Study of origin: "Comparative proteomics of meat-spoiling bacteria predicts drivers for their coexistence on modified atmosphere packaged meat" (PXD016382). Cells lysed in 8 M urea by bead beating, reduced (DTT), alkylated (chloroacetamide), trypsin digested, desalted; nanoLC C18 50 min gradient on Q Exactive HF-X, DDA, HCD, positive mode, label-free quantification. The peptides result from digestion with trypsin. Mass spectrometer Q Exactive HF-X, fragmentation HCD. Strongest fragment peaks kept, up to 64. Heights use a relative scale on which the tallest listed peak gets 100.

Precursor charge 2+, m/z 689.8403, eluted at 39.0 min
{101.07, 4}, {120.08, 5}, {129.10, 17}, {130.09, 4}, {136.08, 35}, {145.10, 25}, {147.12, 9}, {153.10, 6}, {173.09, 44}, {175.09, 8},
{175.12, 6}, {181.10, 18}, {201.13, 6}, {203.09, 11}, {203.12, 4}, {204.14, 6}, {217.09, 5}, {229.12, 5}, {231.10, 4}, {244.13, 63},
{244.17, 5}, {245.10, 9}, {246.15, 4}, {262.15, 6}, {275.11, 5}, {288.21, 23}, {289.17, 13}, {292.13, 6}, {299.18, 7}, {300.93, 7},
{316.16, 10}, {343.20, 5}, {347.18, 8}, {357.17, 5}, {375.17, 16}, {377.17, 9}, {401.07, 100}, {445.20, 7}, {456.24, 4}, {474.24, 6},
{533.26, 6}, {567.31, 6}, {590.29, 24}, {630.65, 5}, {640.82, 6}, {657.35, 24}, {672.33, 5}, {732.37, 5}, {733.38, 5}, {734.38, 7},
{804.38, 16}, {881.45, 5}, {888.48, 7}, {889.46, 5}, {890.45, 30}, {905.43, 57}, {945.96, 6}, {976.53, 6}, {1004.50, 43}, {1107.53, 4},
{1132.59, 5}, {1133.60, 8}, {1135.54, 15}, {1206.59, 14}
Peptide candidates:
* TAAMVTDVGGVDDK | near certain, 99%
PTMs: none | Formula: C56H95N15O23S | Error: +15.5 ppm | Share of listed intensity explained: 50% | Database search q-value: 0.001 | Organism: Carnobacterium maltaromaticum | Specificity: one end was not made by the enzyme | Residues the ladder does not order: T1-A2, D7-V8, G10-V11
Peak identities: 129.10 y1-18; 130.09 y1-17; 145.10 a2; 147.12 y1; 173.09 b2; 175.09 int(AM-28); 201.13 int(VT); 203.09 int(AM); 217.09 int(TD); 244.13 b3; 316.16 int(VTD); 347.18 a4; 375.17 b4; 377.17 y3; 456.24 b5-18; 474.24 b5; 533.26 y5; 590.29 y6; 672.33 y7-17; 804.38 y8; 905.43 y9; 1004.50 y10; 1135.54 y11; 1206.59 y12